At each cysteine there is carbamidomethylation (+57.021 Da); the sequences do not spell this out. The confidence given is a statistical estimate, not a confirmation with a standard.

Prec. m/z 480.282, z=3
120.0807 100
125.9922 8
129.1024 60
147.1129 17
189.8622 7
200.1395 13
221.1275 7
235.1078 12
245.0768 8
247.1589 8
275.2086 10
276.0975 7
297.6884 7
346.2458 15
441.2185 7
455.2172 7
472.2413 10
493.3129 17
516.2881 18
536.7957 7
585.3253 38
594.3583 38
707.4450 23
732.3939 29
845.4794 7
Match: KVEDLFLTFAKK
Confidence: 99%
Order not fixed by the main ion series: K1-D4
Annotated peaks: F immonium (120.0807), y1-H2O (129.1024), y1 (147.1129), AK internal (200.1395), ED internal (245.0768), y4++ (247.1589), y2 (275.2086), y5++ (297.6884), y3 (346.2458), b4-NH3 (455.2172), b4 (472.2413), y4 (493.3129), b5 (585.3253), y5 (594.3583), y6 (707.4450), b6 (732.3939), b7 (845.4794)

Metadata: Organisms in this study: Homo sapiens and Mus musculus. Experimental condition: strain: C57BL/6; material: cerebellum; genotype: Sacs knockout; extract: whole tissue lysate (8 M urea); method: Orbitrap Exploris 480. enzyme=trypsin. Fragmentation was carried out by HCD.